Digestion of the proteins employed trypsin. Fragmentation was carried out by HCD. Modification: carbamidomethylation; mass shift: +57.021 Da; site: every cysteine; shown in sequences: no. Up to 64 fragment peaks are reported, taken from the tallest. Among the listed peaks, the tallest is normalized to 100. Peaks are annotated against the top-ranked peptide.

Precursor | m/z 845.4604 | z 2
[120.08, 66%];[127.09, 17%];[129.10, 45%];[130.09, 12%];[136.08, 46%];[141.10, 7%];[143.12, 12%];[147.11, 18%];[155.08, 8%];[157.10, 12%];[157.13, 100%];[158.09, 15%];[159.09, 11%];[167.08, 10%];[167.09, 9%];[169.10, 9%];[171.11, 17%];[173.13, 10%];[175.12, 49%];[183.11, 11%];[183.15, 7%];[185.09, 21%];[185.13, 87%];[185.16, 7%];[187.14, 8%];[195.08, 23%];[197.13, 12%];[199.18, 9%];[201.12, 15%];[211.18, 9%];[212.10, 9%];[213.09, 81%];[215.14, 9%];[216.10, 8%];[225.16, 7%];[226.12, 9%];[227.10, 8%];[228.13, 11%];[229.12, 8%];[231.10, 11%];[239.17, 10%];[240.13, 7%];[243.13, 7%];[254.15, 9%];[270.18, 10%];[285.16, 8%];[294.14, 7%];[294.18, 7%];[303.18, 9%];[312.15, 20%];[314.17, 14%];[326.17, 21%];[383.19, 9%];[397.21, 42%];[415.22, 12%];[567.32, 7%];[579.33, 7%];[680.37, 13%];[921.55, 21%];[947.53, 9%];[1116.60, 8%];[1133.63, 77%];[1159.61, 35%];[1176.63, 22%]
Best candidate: unknown